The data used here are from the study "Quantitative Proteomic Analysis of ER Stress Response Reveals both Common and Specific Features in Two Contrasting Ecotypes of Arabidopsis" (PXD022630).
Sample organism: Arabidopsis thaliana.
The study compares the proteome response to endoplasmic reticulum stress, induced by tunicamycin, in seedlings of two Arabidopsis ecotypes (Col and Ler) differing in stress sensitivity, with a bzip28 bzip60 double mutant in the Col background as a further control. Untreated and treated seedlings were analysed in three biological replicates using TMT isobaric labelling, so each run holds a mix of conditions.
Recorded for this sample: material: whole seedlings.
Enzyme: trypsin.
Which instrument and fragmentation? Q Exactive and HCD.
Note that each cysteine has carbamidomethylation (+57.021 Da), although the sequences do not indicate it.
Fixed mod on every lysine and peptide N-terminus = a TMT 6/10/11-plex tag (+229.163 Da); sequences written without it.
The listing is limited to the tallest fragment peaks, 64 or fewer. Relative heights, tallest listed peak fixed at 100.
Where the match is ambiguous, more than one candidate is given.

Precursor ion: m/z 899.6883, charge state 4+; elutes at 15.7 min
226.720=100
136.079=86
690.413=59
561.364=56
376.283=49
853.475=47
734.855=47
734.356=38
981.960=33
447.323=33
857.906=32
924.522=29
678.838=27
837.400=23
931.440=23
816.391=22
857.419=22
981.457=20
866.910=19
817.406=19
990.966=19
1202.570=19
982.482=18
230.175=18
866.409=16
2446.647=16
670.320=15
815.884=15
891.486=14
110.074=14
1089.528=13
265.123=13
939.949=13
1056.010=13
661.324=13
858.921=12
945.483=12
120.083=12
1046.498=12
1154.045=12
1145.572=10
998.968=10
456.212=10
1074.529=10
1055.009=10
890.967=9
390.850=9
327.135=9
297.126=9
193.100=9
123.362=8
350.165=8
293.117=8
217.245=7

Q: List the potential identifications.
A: QENSEGAQEHQYTFTQSEQGYAYENAK (prob. 99%)

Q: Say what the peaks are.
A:
H immonium 110.074
F immonium 120.083
Y immonium 136.079
intact tag 230.175
int YT 265.123
int YE 293.117
y1 376.283
y2 447.323
y3 561.364
b10-H2O^2+ 661.324
b10^2+ 670.320
y4 690.413
b11^2+ 734.356
b11^2+ M+1 734.855
b12^2+ 815.884
b12^2+ M+1 816.391
b5 817.406
y5 853.475
b13-NH3^2+ 857.906
b13^2+ 866.409
b13^2+ M+1 866.910
y6 924.522
b14-NH3^2+ 931.440
b14^2+ 939.949
b15-H2O^2+ 981.457
b15-NH3^2+ 981.960
y16-H2O^2+ 1056.010
b9 1202.570

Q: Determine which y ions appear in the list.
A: y1, y2, y3, y4, y5 and y6.

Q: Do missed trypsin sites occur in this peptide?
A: The peptide contains none.

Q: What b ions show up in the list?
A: b5, b9, b10, b11, b12, b13 and b14.